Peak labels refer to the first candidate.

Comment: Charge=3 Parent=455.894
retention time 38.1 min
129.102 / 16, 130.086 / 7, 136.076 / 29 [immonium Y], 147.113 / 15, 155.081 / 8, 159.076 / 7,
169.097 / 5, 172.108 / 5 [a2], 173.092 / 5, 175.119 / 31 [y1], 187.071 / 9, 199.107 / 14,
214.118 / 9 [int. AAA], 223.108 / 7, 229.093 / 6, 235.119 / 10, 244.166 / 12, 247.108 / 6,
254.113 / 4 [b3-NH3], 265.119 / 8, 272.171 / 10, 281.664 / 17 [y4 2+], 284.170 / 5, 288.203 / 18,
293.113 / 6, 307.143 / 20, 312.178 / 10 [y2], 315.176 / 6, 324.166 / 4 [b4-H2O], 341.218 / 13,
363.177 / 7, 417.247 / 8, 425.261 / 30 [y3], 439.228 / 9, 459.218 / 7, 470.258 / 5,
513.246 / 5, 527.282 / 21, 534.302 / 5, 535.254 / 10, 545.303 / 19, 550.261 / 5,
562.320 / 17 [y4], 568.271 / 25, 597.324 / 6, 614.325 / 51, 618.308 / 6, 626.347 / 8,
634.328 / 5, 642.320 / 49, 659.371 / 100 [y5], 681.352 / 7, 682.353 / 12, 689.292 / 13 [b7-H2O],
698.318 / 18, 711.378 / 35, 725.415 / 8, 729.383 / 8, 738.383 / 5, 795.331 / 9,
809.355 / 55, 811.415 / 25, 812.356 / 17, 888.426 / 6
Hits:
- QAAASYDPHIHR (90%)
Mods: none; Chemical formula: C59H88N20O18; Theoretical neutral mass: 1364.6585 Da; Share of listed intensity explained: 29%; Backbone bonds with an ion: 5 of 11; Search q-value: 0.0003; Precursor neutral mass: 1364.660 Da; Order taken from the database: Q1-D7

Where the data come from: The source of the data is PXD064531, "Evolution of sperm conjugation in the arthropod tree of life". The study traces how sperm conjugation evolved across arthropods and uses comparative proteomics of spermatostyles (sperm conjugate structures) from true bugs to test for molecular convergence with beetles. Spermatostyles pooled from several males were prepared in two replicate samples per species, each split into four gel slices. Recorded for this sample: organism: Cuerna striata; material: spermatostyles (pooled from several males); extract: SDS-PAGE gel slice, in-gel tryptic digest; fraction: gel slice 3. Proteins were subjected to digestion with trypsin. Recorded on Orbitrap Fusion Lumos.